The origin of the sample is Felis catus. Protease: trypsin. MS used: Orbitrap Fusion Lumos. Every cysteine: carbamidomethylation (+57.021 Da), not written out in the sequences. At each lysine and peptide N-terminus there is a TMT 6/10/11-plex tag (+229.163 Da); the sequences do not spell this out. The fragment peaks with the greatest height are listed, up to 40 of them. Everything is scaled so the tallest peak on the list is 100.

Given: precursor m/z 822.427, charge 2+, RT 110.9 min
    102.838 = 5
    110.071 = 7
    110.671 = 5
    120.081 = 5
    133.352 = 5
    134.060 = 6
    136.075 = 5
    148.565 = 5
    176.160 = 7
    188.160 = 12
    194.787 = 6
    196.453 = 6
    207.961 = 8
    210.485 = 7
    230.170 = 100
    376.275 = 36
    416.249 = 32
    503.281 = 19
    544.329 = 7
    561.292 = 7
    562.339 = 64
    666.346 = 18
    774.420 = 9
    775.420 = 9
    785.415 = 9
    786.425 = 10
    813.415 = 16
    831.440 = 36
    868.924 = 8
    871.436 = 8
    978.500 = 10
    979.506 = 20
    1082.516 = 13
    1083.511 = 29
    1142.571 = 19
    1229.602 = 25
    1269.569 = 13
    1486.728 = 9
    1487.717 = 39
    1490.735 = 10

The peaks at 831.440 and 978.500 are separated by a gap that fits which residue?
Difference 147.060, in line with phenylalanine (F) (residue mass 147.068).

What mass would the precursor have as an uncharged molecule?
The neutral mass is 1642.839 Da, from (m/z − 1.00728) × 2.

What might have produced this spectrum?
- WSYFGPDGEK | 99%

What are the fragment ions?
120.081,imm(F)
136.075,imm(Y)
230.170,intact tag
376.275,y(1)
416.249,b(1)
503.281,b(2)
544.329,y(3)-18
562.339,y(3)
666.346,b(3)
774.420,y(5)
785.415,a(4)
813.415,b(4)
831.440,y(6)
978.500,y(7)
1082.516,b(7)

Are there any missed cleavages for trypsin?
The peptide contains none.

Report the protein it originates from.
Carbonic anhydrase (CA12, A0ABI7ZJ38), residues 31 to 40.